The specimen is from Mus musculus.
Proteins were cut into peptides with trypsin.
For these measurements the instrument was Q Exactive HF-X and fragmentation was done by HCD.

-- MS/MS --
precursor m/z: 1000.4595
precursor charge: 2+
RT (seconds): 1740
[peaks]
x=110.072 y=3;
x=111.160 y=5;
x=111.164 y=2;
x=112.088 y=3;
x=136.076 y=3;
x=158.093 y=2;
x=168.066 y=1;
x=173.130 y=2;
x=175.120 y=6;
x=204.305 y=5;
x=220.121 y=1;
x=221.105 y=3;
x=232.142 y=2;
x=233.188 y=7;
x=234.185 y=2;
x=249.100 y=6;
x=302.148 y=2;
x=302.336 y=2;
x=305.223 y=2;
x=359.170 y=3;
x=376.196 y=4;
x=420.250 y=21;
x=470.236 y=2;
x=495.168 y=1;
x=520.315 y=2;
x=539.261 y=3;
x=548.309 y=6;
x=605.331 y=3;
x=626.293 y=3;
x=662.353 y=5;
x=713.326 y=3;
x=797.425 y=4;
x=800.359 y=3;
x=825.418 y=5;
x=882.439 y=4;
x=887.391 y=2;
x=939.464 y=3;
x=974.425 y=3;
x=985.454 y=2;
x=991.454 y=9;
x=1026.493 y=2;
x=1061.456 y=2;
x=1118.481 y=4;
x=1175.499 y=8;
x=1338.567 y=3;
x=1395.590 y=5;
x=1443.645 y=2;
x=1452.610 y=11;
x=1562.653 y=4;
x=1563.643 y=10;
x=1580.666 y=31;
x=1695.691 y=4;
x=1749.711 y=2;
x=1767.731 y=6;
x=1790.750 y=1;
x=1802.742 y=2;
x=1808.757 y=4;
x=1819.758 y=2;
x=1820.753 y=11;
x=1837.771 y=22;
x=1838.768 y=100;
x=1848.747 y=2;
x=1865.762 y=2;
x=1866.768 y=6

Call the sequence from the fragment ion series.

Precursor m/z 1000.4595, charge 2+, neutral mass 1998.904 Da.

From the C-terminus, the y series, with water plus one proton (19.018) as its origin:
y1 175.120: +156.102 = R
y2 232.142: +57.022 = G
y4 376.196: +144.054 = a gap that may be G + S (this step gives no order)
y5 539.261: +163.065 = Y
y6 626.293: +87.032 = S
y7 713.326: +87.033 = S
y8 800.359: +87.033 = S
y9 887.391: +87.032 = S
y10 974.425: +87.034 = S
y11 1061.456: +87.031 = S
y12 1118.481: +57.025 = G
y13 1175.499: +57.018 = G
y14 1338.567: +163.068 = Y
y15 1395.590: +57.023 = G
y16 1452.610: +57.020 = G
y17 1580.666: +128.056 = Q
Going from the last y ion to the whole peptide (MH+): 419.25 = perhaps D, after taking off the terminal +304.21

The b series is read from the N-terminus and starts from a proton (1.007):
b2 548.309: +547.302 = a gap that may be D + Q, or E + N, or G + W, after taking off the terminal +304.21 (this step gives no order)
b3 605.331: +57.022 = G
b4 662.353: +57.022 = G
b5 825.418: +163.065 = Y
b6 882.439: +57.021 = G
b7 939.464: +57.025 = G
b8 1026.493: +87.029 = S

Reading, N- to C-terminus: (419.25 Da)QGGYGGSSSSSSY(144.054 Da)GR (unresolved stretches are given as masses).

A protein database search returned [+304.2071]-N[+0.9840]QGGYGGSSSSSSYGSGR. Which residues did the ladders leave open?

419.25: [+304.2071]-N[+0.9840], 419.234 by calculation
144.054: GS, 144.053 by calculation
Total: 1998.884 Da calculated, 1998.904 Da from the precursor.

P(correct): 0.99
What each peak is: 175.120 y1 +R; 232.142 y2 +G; 376.196 y4 +GS; 539.261 y5 +Y; 626.293 y6 +S; 713.326 y7 +S; 800.359 y8 +S; 887.391 y9 +S; 974.425 y10 +S; 1061.456 y11 +S; 1118.481 y12 +G; 1175.499 y13 +G; 1338.567 y14 +Y; 1395.590 y15 +G; 1452.610 y16 +G; 1580.666 y17 +Q; 548.309 b2 +[+304.2071]-N[+0.9840]Q; 605.331 b3 +G; 662.353 b4 +G; 825.418 b5 +Y; 882.439 b6 +G; 939.464 b7 +G; 1026.493 b8 +S; 158.093 y1-NH3; 302.148 y3-NH3; 359.170 y4-NH3; 1562.653 y17-H2O; 1563.643 y17-NH3; 1443.645 b13-H2O; 1808.757 b17-NH3; 991.454 p-H2O++; 112.088 immonium R-NH3; 136.076 immonium Y